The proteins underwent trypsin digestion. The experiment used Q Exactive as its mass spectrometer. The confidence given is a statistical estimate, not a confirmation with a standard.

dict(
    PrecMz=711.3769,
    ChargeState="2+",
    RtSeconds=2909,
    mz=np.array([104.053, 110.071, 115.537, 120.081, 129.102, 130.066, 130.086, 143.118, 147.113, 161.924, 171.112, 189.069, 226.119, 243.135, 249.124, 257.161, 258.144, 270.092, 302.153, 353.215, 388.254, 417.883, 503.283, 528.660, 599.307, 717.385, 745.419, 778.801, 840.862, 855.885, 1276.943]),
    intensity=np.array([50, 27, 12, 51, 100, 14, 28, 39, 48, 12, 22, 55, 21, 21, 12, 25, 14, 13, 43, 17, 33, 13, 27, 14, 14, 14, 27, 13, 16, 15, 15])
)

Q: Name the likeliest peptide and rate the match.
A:
#1 MGIEFVNKDLQK - 0.99

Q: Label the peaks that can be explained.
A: 104.053 (imm. M), 120.081 (imm. F), 129.102 (y1-H2O), 130.086 (y1-NH3), 143.118 (internal GI-CO), 147.113 (y1), 171.112 (internal GI), 189.069 (b2), 243.135 (internal IE), 257.161 (y2-H2O), 258.144 (y2-NH3), 302.153 (b3), 388.254 (y3), 503.283 (y4), 745.419 (y6)

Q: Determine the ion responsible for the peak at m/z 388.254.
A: The signal at m/z 388.254 corresponds to y3, namely the last 3 residues (LQK), charge 1+.

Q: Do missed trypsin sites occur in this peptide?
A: The peptide has 1, after K8.

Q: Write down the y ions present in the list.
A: y1, y3, y4 and y6.

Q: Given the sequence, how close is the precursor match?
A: The error is +0.6 ppm, given a calculated m/z of 711.3765.